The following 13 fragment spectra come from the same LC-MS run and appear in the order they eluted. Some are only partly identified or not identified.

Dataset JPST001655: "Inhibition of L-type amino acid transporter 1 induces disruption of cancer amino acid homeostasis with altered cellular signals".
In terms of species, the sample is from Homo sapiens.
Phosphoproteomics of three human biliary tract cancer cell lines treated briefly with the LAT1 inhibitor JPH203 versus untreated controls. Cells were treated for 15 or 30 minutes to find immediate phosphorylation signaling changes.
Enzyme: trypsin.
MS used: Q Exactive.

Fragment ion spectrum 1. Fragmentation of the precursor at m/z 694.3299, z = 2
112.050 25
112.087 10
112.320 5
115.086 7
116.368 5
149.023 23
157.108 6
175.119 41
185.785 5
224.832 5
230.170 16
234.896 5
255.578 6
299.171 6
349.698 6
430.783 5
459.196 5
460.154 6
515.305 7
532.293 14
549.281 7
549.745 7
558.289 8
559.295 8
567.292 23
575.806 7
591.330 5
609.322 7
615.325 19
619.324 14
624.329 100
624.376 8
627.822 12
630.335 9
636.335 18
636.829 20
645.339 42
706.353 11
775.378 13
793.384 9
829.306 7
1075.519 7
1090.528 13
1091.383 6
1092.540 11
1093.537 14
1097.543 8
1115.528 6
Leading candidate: [+229.1629]-GGSTSSS[+79.9663]PSRR
Assignment confidence: toss-up
Close rivals: [+229.1629]-GGSTSSSPS[+79.9663]RR, long shot
What each peak is (best match): 645.339: parent-H3PO4++; 175.119: y1; 230.170: cleaved tag; 619.324: b5; 532.293: b4; 775.378: b7-H3PO4; 706.353: b6; 112.087: Imm-R-NH3; 558.289: b10-H3PO4++; 515.305: y4; 157.108: y1-H2O; 591.330: a5

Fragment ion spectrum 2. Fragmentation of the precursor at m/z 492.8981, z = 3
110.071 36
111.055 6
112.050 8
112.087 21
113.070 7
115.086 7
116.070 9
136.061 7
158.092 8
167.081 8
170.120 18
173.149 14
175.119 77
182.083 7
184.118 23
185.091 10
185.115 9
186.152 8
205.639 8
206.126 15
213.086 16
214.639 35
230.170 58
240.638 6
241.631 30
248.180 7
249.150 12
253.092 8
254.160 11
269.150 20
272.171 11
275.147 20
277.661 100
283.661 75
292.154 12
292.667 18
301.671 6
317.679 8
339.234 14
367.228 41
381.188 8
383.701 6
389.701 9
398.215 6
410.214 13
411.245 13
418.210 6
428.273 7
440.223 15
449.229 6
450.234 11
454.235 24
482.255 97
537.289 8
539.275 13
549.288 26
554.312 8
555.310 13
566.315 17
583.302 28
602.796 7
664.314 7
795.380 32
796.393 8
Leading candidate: [+229.1629]-HDTPDSS[+79.9663]PRR
Assignment confidence: very likely
What each peak is: 482.255: b2; 175.119: y1; 230.170: cleaved tag; 367.228: b1; 110.071: Imm-H; 214.639: y3++; 795.380: b5; 241.631: b2++; 583.302: b3; 184.118: b1++; 112.087: Imm-R-NH3; 292.667: y5-H3PO4++; 213.086: internal PD; 206.126: y3-NH3++; 339.234: a1; 411.245: y3-NH3; 555.310: a3; 292.154: b3++; 249.150: y4-H3PO4++; 254.160: internal PR; 185.091: internal PD-CO; 158.092: y1-NH3; 428.273: y3; 602.796: b9-H3PO4++; 449.229: y8-H3PO4++

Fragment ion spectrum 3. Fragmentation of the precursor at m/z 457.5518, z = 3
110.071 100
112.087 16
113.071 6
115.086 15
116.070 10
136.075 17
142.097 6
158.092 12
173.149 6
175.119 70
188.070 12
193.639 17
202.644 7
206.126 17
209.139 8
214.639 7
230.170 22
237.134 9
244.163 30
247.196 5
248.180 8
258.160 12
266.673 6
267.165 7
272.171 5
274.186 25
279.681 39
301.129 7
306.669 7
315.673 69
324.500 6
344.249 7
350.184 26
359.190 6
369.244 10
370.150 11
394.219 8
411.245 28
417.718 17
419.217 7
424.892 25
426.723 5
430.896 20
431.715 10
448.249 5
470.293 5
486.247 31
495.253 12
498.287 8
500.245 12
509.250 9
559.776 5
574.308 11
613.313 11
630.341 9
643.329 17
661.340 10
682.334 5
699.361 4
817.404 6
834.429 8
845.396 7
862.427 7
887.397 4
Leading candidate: [+229.1629]-REDS[+79.9663]YHVR
Assignment confidence: near certain
What each peak is: 110.071: Imm-H; 175.119: y1; 315.673: b3++; 411.245: y3; 350.184: b4-H3PO4++; 424.892: parent-H3PO4+++; 274.186: y2; 230.170: cleaved tag; 643.329: y5-H3PO4; 136.075: Imm-Y; 206.126: y3++; 193.639: b1++; 112.087: Imm-R-NH3; 500.245: b6-H3PO4++; 158.092: y1-NH3; 258.160: b2++; 574.308: y4; 613.313: b3-NH3; 431.715: b5-H3PO4++; 237.134: internal HV; 630.341: b3; 394.219: y3-NH3; 498.287: b2-NH3; 209.139: internal HV-CO; 862.427: b5-H3PO4; 301.129: internal YH; 306.669: b3-H2O++; 699.361: b4-H3PO4; 887.397: y7-H3PO4

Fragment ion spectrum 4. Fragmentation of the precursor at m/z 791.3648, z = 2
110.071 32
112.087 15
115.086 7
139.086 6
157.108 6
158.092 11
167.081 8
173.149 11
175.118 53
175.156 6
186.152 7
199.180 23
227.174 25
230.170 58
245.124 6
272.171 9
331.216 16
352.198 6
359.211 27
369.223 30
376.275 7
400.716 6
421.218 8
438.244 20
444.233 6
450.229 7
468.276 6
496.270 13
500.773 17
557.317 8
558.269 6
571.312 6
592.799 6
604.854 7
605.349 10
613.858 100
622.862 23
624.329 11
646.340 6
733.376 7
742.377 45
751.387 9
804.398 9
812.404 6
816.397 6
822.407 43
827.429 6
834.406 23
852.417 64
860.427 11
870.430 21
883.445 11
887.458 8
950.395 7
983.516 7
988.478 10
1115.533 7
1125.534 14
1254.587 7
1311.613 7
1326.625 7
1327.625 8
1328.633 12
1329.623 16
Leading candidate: [+229.1629]-EHQTSAYS[+79.9663]PPR
Assignment confidence: near certain
What each peak is: 230.170: cleaved tag; 175.118: y1; 742.377: parent-H3PO4++; 110.071: Imm-H; 369.223: y3; 359.211: b1; 438.244: y4-H3PO4; 331.216: a1; 112.087: Imm-R-NH3; 1125.534: y10-H3PO4; 496.270: b2; 158.092: y1-NH3; 883.445: b6; 860.427: y8-H3PO4; 624.329: b3; 988.478: y9-H3PO4; 272.171: y2; 1115.533: b8-H3PO4; 558.269: b8-H3PO4++; 468.276: a2; 352.198: y3-NH3; 157.108: y1-H2O; 812.404: b5

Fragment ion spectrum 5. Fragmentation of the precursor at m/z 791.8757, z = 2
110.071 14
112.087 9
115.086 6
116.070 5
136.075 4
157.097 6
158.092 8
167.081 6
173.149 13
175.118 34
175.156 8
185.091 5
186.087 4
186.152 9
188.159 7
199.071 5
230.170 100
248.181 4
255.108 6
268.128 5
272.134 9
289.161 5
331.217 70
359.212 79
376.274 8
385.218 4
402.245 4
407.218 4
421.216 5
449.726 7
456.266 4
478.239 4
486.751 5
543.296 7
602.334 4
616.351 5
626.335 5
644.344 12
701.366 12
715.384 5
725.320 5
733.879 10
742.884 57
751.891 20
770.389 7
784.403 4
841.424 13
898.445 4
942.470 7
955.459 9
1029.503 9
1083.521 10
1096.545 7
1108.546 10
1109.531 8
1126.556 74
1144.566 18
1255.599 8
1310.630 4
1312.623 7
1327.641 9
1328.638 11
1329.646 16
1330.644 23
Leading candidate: [+229.1629]-EPSTAS[+79.9663]GGGQLNR
Assignment confidence: very likely
What each peak is: 230.170: cleaved tag; 359.212: b1; 1126.556: y12-H3PO4; 331.217: a1; 742.884: parent-H3PO4++; 175.118: y1; 841.424: b7-H3PO4; 644.344: b4; 701.366: y7; 1083.521: b10-H3PO4; 955.459: b9-H3PO4; 112.087: Imm-R-NH3; 1029.503: y11-H3PO4; 272.134: y2-NH3; 158.092: y1-NH3; 942.470: y10-H3PO4; 543.296: b3; 770.389: y8-H3PO4; 157.097: internal PS-CO; 167.081: internal PS-H2O; 421.216: y9-H3PO4++; 616.351: a4; 289.161: y2; 715.384: b5; 185.091: internal PS; 626.335: b4-H2O; 784.403: b6-H3PO4; 402.245: y3; 898.445: b8-H3PO4; 385.218: y3-NH3; 456.266: b2; 186.087: internal GQ

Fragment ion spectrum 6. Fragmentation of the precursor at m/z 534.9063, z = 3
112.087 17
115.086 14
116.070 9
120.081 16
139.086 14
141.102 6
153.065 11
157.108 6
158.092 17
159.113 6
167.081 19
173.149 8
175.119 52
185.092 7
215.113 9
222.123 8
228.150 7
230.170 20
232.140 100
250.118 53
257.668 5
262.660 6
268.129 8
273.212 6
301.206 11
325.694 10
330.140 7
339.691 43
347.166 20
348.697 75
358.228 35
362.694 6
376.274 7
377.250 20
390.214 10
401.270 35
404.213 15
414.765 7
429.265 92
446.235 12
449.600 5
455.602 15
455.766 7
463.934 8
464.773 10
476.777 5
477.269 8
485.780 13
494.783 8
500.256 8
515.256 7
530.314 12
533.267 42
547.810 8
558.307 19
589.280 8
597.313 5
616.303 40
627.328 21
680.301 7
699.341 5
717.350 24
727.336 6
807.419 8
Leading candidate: [+229.1629]-AGAES[+79.9663]PTM[+15.9949]SVDGR
Assignment confidence: near certain
What each peak is: 232.140: y2; 429.265: b3; 175.119: y1; 533.267: y5; 616.303: y6-CH4SO; 358.228: b2; 401.270: a3; 717.350: y7-CH4SO; 627.328: b5-H3PO4; 347.166: y3; 230.170: cleaved tag; 558.307: b4; 158.092: y1-NH3; 112.087: Imm-R-NH3; 446.235: y4; 530.314: a4; 301.206: b1; 215.113: y2-NH3; 680.301: y6; 515.256: y5-H2O; 330.140: y3-NH3; 273.212: a1; 157.108: y1-H2O

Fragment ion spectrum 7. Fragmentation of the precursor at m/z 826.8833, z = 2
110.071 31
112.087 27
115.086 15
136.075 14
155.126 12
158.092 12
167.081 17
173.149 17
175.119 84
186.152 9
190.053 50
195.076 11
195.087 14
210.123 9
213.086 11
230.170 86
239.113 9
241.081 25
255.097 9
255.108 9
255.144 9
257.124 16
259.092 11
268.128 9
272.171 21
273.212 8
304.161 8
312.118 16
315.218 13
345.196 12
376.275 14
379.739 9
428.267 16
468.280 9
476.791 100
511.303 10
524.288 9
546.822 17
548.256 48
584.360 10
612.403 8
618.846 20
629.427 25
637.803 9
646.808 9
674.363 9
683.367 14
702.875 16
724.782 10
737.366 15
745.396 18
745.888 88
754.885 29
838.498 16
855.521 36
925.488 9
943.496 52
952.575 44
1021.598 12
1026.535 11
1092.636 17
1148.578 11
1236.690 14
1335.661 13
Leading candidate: [+42.0106]-M[+15.9949]EGSAS[+79.9663]PPEK[+229.1629]PR
Assignment confidence: near certain
What each peak is: 476.791: y6++; 230.170: cleaved tag; 175.119: y1; 190.053: b1; 952.575: y6; 855.521: y5; 112.087: Imm-R-NH3; 629.427: y3; 272.171: y2; 618.846: y10-H3PO4++; 546.822: y8-H3PO4++; 1092.636: y8-H3PO4; 312.118: b3-CH4SO; 838.498: y5-NH3; 683.367: y11-H3PO4++; 1236.690: y10-H3PO4; 158.092: y1-NH3; 1021.598: y7-H3PO4; 511.303: y7-H3PO4++; 584.360: internal PEK[+229.1629]; 255.097: b2-CH4SO; 468.280: y6-NH3++; 255.144: y2-NH3; 612.403: y3-NH3

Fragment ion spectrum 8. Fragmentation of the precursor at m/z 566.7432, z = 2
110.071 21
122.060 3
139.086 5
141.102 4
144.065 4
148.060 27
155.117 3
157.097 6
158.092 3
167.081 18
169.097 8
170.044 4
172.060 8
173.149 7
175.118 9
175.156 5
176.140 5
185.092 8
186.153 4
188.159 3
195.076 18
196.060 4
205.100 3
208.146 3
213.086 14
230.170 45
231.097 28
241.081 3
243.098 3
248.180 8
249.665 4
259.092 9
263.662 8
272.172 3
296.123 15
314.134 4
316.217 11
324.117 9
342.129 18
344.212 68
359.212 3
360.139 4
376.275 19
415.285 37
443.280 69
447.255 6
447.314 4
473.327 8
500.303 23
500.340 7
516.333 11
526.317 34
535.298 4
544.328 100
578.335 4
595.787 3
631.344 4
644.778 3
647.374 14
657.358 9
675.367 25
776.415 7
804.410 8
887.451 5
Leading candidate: [+229.1629]-NVTMET[+79.9663]E
Assignment confidence: near certain
What each peak is: 544.328: b3; 443.280: b2; 344.212: b1; 230.170: cleaved tag; 415.285: a2; 526.317: b3-H2O; 231.097: y2-H3PO4; 148.060: y1; 675.367: b4; 647.374: a4; 516.333: a3; 316.217: a1; 657.358: b4-H2O; 804.410: b5; 776.415: a5; 887.451: b6-H3PO4; 360.139: y3-H3PO4

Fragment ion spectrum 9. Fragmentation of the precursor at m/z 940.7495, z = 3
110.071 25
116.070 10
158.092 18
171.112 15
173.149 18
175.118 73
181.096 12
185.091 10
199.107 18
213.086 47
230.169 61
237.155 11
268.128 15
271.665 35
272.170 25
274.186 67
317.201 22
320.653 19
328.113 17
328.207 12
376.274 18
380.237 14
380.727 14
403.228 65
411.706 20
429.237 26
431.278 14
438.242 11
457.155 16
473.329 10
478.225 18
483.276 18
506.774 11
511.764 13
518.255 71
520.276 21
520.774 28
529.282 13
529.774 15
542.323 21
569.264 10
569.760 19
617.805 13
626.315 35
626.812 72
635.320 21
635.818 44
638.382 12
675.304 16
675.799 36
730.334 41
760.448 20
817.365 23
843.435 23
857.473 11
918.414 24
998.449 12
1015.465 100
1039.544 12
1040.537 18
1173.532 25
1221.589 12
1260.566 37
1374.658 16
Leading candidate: [+229.1629]-SRS[+79.9663]LS[+79.9663]NSNPDISGTPTSPDDEVR
Assignment confidence: very likely
Close rivals: [+229.1629]-SRS[+79.9663]LSNS[+79.9663]NPDISGTPTSPDDEVR, long shot
What each peak is (best match): 1015.465: y9; 175.118: y1; 518.255: y4; 274.186: y2; 403.228: y3; 230.169: cleaved tag; 213.086: internal PD; 730.334: y6; 1260.566: y12; 271.665: b3-H3PO4++; 1173.532: y11; 918.414: y8; 817.365: y7; 317.201: b1; 542.323: b3-H3PO4; 411.706: b5-H3PO4++; 320.653: b3++; 199.107: internal TP; 158.092: y1-NH3; 328.113: internal PDD; 675.304: b10-H3PO4++; 457.155: internal PDDE; 171.112: internal TP-CO; 181.096: internal TP-H2O; 328.207: b4-H3PO4++; 237.155: b2++; 569.264: b8-H3PO4++; 185.091: internal SP

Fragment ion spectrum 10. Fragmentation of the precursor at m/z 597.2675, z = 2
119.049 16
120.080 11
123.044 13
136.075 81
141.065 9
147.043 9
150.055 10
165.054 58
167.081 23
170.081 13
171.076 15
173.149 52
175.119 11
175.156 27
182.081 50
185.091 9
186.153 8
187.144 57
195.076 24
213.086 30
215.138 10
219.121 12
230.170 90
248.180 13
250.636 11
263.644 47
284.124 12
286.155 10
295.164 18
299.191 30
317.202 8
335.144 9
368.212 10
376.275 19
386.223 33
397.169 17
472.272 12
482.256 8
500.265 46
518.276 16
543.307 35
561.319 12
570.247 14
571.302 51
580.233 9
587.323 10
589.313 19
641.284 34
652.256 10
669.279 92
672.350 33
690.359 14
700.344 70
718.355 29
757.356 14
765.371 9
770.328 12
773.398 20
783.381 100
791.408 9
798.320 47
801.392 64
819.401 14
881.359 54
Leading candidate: [+229.1629]-S[+79.9663]SNAETLY
Assignment confidence: likely
Close rivals: [+229.1629]-SS[+79.9663]NAETLY, long shot
What each peak is (best match): 669.279: b4; 230.170: cleaved tag; 136.075: Imm-Y; 700.344: b5-H3PO4; 801.392: b6-H3PO4; 881.359: b6-H2O; 571.302: b4-H3PO4; 182.081: y1; 798.320: b5; 500.265: b3-H3PO4; 641.284: a4; 386.223: b2-H3PO4; 295.164: y2; 397.169: b1; 570.247: a3; 770.328: a5; 652.256: b4-NH3; 580.233: b3-H2O

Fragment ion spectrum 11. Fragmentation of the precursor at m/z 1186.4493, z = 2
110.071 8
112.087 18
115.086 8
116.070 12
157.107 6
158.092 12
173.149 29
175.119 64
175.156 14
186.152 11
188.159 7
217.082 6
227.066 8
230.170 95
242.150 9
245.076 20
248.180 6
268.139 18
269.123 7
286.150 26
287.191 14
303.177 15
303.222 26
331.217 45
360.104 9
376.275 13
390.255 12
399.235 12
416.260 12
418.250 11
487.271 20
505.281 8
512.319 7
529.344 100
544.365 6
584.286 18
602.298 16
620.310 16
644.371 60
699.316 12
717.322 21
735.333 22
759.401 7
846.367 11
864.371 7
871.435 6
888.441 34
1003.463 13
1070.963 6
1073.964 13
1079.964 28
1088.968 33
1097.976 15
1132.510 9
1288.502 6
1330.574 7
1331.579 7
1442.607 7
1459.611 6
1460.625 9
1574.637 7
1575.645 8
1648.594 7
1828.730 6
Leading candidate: [+229.1629]-TSS[+79.9663]DDES[+79.9663]EEDEDDLLQR
Assignment confidence: near certain
What each peak is: 529.344: y4; 230.170: cleaved tag; 175.119: y1; 644.371: y5; 331.217: b1; 888.441: y7; 286.150: y2-NH3; 303.222: a1; 717.322: b5-H3PO4; 487.271: b3-H3PO4; 245.076: internal DE; 112.087: Imm-R-NH3; 602.298: b4-H3PO4; 303.177: y2; 1003.463: y8; 390.255: a2; 158.092: y1-NH3; 399.235: y3-NH3; 416.260: y3; 418.250: b2; 846.367: b6-H3PO4; 360.104: internal DDE; 242.150: internal LQ; 1132.510: y9; 1460.625: y12-H3PO4 iso1; 1575.645: y13-H3PO4 iso1; 227.066: internal DE-H2O; 1574.637: y13-H3PO4; 1330.574: y11-H3PO4; 1331.579: y11-H3PO4 iso1; 512.319: y4-NH3; 759.401: y6; 1459.611: y12-H3PO4; 217.082: internal DE-CO; 157.107: y1-H2O

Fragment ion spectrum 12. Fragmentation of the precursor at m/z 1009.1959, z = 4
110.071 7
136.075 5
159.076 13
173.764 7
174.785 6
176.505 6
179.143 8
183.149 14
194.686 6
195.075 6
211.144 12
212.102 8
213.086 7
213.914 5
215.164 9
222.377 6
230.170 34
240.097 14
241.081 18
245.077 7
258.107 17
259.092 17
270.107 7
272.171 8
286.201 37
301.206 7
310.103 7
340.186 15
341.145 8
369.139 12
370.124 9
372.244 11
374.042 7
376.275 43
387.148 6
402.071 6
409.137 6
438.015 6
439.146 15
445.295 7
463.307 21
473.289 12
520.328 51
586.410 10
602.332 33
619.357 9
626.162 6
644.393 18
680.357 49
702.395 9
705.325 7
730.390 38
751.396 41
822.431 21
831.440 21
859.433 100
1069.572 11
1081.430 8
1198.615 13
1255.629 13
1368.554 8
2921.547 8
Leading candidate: [+229.1629]-AATEQEPLEGTEQTLDAEEEQEES[+79.9663]EEAAC[+57.0215]GSK[+229.1629]
Assignment confidence: toss-up
Close rivals: [+229.1629]-AATEQEPLEGTEQT[+79.9663]LDAEEEQEESEEAAC[+57.0215]GSK[+229.1629], long shot; [+229.1629]-AATEQEPLEGT[+79.9663]EQTLDAEEEQEESEEAAC[+57.0215]GSK[+229.1629], long shot
What each peak is (best match): 859.433: b6; 520.328: y3; 680.357: y4; 376.275: y1; 751.396: y5; 730.390: b5; 230.170: cleaved tag; 602.332: b4; 463.307: y2; 831.440: a6; 822.431: y6; 241.081: internal EE-H2O; 259.092: internal EE; 258.107: internal EQ; 340.186: internal EPL; 240.097: internal EQ-H2O; 183.149: internal PL-CO; 1198.615: b9; 1255.629: b10; 159.076: internal GT; 369.139: internal EQE-H2O; 211.144: internal PL; 473.289: b3; 1069.572: b8; 372.244: b2; 702.395: a5; 301.206: b1; 445.295: a3; 387.148: internal EQE

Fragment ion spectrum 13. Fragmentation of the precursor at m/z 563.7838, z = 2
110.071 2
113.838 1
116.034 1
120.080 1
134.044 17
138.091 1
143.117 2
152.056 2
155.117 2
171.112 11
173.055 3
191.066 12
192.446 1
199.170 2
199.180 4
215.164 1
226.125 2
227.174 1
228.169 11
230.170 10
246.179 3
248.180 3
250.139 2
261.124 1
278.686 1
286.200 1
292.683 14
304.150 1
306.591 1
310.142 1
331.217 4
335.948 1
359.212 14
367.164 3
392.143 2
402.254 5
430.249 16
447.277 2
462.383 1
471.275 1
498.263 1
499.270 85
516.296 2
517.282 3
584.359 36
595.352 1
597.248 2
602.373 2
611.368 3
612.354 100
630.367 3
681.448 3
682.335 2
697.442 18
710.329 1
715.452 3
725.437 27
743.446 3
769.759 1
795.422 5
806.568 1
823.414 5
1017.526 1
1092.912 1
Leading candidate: [+229.1629]-EAS[+79.9663]ILLGD
Assignment confidence: near certain
What each peak is: 612.354: b4-H3PO4; 499.270: b3-H3PO4; 725.437: b5-H3PO4; 134.044: y1; 430.249: b2; 359.212: b1; 191.066: y2; 171.112: internal LG; 230.170: cleaved tag; 402.254: a2; 823.414: b5; 795.422: a5; 331.217: a1; 199.180: internal IL-CO; 173.055: y2-H2O; 143.117: internal LG-CO; 597.248: b3; 682.335: a4; 304.150: y3; 710.329: b4; 227.174: internal IL; 116.034: y1-H2O